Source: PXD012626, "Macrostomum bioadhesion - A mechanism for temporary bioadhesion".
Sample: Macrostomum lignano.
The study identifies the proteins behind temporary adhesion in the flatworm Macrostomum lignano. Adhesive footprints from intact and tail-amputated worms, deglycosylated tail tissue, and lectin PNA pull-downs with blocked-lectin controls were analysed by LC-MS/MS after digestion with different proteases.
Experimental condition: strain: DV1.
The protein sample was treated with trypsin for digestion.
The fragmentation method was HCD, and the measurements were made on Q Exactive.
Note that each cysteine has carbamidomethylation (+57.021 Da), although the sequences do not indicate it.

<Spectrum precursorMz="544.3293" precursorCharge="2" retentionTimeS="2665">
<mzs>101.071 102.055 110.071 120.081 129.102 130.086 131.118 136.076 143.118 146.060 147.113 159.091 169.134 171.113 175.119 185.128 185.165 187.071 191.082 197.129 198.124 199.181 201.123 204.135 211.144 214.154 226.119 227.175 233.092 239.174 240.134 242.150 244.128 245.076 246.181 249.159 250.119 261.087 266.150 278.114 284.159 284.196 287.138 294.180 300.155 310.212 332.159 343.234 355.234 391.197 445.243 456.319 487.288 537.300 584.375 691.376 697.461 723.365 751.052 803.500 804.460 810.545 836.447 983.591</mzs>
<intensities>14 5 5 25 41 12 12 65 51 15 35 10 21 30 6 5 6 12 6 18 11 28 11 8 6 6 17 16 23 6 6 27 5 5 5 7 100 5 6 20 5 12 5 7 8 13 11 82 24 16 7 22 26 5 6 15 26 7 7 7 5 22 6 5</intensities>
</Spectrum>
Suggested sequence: NYLLQLPVK
Posterior probability: 99%
Modified residues: none; Explained intensity: 48%; Bond coverage: 7 of 8; Observed mass: 1086.644 Da
Ion assignments: 250.119 [a2]; 343.234 [y3]; 136.076 [Imm-Y]; 129.102 [y1-H2O]; 147.113 [y1]; 697.461 [y6]; 355.234 [int(LLQ)]; 810.545 [y7]; 456.319 [y4]; 278.114 [b2]; 391.197 [b3]; 101.071 [Imm-Q]; 310.212 [int(LPV)]; 130.086 [y1-NH3]; 584.375 [y5]; 246.181 [y2]; 261.087 [b2-NH3]